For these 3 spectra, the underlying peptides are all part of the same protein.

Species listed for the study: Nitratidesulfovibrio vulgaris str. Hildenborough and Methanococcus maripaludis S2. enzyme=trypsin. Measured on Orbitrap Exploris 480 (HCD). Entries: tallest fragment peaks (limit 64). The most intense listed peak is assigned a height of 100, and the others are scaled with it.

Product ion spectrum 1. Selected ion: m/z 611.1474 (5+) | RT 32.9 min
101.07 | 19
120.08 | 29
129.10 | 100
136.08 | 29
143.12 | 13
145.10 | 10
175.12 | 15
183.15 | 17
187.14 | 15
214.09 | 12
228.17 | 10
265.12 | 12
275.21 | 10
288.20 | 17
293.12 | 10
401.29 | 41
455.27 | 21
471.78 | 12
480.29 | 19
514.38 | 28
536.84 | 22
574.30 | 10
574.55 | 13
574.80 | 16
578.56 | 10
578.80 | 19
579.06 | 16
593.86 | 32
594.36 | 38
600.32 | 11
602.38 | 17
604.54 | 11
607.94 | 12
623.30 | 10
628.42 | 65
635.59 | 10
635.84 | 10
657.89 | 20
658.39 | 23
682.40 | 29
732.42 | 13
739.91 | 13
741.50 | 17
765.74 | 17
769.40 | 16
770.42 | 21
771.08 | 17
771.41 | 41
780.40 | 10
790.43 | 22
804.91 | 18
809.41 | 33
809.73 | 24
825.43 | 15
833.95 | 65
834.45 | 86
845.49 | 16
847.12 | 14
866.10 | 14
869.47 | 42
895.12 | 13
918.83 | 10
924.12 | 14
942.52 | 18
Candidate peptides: {"KVAFFRPIINQASTDVRDHDINLILR": "99%"}
Fragment assignments: 101.07 (imm(Q)) | 120.08 (imm(F)) | 175.12 (y1) | 228.17 (b2) | 288.20 (y2) | 401.29 (y3) | 455.27 (y11^3) | 471.78 (b8-17^2) | 480.29 (b8^2) | 514.38 (y4) | 536.84 (b9^2) | 593.86 (b10^2) | 594.36 (b10^2 isotope) | 628.42 (y5) | 657.89 (b11^2) | 658.39 (b11^2 isotope) | 682.40 (y11^2) | 732.42 (b6-17) | 739.91 (y12^2) | 741.50 (y6) | 771.08 (b20^3) | 771.41 (b20^3 isotope) | 790.43 (y13^2) | 825.43 (y14-17^2) | 833.95 (y14^2) | 834.45 (y14^2 isotope) | 869.47 (y15^2)

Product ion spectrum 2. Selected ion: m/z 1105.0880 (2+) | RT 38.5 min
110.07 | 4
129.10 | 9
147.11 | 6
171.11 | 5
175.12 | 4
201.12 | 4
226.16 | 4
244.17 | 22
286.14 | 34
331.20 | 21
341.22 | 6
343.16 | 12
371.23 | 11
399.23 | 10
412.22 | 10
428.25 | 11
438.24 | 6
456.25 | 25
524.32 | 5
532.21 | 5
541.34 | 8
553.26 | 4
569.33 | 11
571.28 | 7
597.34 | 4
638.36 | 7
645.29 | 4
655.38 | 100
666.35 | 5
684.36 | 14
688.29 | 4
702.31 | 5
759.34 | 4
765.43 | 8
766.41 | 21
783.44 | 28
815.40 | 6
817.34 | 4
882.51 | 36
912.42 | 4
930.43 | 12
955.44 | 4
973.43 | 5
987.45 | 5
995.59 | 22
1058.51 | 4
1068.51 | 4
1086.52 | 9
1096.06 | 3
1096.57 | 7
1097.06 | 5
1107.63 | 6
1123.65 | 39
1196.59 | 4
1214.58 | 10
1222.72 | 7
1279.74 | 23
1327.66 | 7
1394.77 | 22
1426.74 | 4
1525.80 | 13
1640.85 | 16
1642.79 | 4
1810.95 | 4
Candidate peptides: {"IGDLGLDMDGVQIVQPNLSPK": "99%"}
Fragment assignments: 129.10 (y1-18) | 147.11 (y1) | 171.11 (b2) | 201.12 (internal-LS) | 226.16 (y2-18) | 244.17 (y2) | 286.14 (b3) | 331.20 (y3) | 341.22 (internal-VQI) | 343.16 (internal-GDLG) | 371.23 (a4) | 399.23 (b4) | 412.22 (internal-PNLS) | 428.25 (a5) | 438.24 (b5-18) | 456.25 (b5) | 569.33 (b6) | 638.36 (y6-17) | 655.38 (y6) | 666.35 (b7-18) | 684.36 (b7) | 765.43 (y7-18) | 766.41 (y7-17) | 783.44 (y7) | 815.40 (b8) | 882.51 (y8) | 912.42 (b9-18) | 930.43 (b9) | 987.45 (b10) | 995.59 (y9) | 1068.51 (b11-18) | 1086.52 (b11) | 1096.57 (p-17^2) | 1123.65 (y10) | 1214.58 (b12) | 1222.72 (y11) | 1279.74 (y12) | 1327.66 (b13) | 1394.77 (y13) | 1426.74 (b14) | 1525.80 (y14) | 1640.85 (y15) | 1810.95 (y17)

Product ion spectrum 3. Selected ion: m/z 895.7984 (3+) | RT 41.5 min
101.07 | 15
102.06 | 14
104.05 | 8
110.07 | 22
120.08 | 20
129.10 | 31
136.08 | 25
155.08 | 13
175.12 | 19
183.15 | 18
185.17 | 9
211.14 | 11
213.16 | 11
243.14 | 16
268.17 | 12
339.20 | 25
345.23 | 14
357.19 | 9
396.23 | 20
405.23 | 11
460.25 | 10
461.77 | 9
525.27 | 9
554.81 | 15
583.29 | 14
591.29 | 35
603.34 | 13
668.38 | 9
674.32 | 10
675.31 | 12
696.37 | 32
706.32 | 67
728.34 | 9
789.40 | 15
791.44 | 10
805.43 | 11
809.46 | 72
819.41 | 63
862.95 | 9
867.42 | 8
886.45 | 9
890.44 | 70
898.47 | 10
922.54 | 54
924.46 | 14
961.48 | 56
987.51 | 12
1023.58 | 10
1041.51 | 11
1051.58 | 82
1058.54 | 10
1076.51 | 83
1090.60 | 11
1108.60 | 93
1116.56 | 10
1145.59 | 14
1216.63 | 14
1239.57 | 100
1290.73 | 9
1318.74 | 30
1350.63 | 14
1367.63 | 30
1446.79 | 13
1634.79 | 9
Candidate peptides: {"ERAPELLLEGPLQYDAAIDMDVAR": "99%"}
Fragment assignments: 101.07 (imm(Q)) | 102.06 (a1) | 104.05 (imm(M)) | 136.08 (imm(Y)) | 155.08 (internal-GP) | 175.12 (y1) | 183.15 (internal-PL-28) | 211.14 (internal-PL) | 243.14 (internal-EL) | 268.17 (internal-GPL) | 339.20 (internal-PLQ) | 345.23 (y3) | 357.19 (b3) | 396.23 (b7-18^2) | 405.23 (b7^2) | 460.25 (y4) | 461.77 (b8^2) | 554.81 (b10^2) | 583.29 (b5) | 591.29 (y5) | 603.34 (b11^2) | 668.38 (a6) | 675.31 (y12-18^2) | 696.37 (b6) | 706.32 (y6) | 789.40 (y14^2) | 791.44 (b7-18) | 805.43 (b14^2) | 809.46 (b7) | 819.41 (y7) | 862.95 (b15^2) | 890.44 (y8) | 898.47 (b16^2) | 922.54 (b8) | 961.48 (y9) | 1051.58 (b9) | 1076.51 (y10) | 1090.60 (b10-18) | 1108.60 (b10) | 1116.56 (y20^2) | 1239.57 (y11) | 1318.74 (b12) | 1367.63 (y12) | 1446.79 (b13) | 1634.79 (y15)

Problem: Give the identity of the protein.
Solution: Phosphate acetyltransferase (pta, Q726S7, Nitratidesulfovibrio vulgaris).

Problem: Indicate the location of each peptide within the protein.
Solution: KVAFFRPIINQASTDVRDHDINLILR (33-58), IGDLGLDMDGVQIVQPNLSPK (431-451), ERAPELLLEGPLQYDAAIDMDVAR (601-624).

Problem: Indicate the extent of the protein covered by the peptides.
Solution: The covered part amounts to 71 of 704 residues (10%).